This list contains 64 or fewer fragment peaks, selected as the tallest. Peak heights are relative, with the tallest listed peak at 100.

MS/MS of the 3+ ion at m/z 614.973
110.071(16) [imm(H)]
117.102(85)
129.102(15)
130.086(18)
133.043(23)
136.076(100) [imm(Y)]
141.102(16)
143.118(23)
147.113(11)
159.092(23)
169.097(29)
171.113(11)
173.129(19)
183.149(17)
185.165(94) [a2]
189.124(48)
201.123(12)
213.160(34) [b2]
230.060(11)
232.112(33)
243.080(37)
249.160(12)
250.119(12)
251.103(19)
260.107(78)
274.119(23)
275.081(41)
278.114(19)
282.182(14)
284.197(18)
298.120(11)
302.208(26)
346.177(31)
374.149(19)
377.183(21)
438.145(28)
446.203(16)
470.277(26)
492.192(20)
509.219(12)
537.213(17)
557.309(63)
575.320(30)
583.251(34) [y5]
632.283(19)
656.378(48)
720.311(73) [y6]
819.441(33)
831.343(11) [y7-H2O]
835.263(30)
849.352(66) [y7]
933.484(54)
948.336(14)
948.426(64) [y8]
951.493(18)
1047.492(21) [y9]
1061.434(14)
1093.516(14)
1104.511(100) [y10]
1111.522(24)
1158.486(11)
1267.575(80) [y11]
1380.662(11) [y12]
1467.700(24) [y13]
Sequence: VLYSLYGVVEHSGTM[Dioxidation]R [85%]
Molecular formula: C81H127N21O26S
Monoisotopic mass: 1841.8982 Da
Intensity explained: 36%
Protein match: Ubiquitin carboxyl-terminal hydrolase 16 (USP16, Q9Y5T5)
Position in protein: 740-755
Observed mass: 1841.897 Da

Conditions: The specimen is from Homo sapiens. Recorded for this sample: strain: HEK293T; material: cell lysate pulldown; extract: neutravidin affinity pulldown. Protein cleavage by trypsin. The peptides were measured on Orbitrap Exploris 480. Fragment m/z values are singly charged equivalents where a charge could be assigned, and as recorded otherwise.